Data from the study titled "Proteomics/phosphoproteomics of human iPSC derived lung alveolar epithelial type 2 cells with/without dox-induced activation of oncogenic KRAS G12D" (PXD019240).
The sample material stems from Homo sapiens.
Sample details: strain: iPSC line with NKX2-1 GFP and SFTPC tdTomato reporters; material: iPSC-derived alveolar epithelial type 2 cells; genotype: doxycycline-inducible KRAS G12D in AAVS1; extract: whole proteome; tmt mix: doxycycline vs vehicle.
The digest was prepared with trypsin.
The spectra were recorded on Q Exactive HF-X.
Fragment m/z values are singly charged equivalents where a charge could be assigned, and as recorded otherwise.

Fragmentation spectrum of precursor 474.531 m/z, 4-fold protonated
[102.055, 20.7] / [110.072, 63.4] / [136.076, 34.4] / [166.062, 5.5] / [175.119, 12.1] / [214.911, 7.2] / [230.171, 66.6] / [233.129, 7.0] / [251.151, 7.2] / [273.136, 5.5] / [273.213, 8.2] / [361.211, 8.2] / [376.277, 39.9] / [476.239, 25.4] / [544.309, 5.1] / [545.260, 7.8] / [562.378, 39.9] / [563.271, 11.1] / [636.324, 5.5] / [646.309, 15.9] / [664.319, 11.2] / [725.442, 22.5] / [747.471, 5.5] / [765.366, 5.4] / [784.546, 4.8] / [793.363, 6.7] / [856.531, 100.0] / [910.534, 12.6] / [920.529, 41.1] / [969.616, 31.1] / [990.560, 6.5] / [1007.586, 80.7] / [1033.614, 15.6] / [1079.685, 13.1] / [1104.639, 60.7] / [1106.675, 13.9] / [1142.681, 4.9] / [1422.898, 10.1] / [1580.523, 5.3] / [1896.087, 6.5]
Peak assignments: 110.07 is imm. H; 136.08 is imm. Y; 230.17 is whole tag; 273.21 is a1; 376.28 is y1; 562.38 is y3; 725.44 is y4; 856.53 is b4-CH4SO; 920.53 is b4; 969.62 is b5-CH4SO; 1033.61 is b5; 1106.68 is b6-CH4SO
Possible identities: {"[+229.1629]-AM[+15.9949]K[+229.1629]DIHYSVK[+229.1629]": "high"}
Mods: a TMT 6/10/11-plex tag on the N-terminus, oxidation on M2, a TMT 6/10/11-plex tag on K3 and a TMT 6/10/11-plex tag on K10
Molecular formula: C77[13C]12H146N17[15N]3O22S
Theoretical neutral mass: 1894.0955 Da
Protein: Ribosome maturation protein SBDS (SBDS, Q9Y3A5)
Protein positions: 136-145
Neutral mass: 1894.095 Da
Stretches of unproven order: A1-D4, S8-V9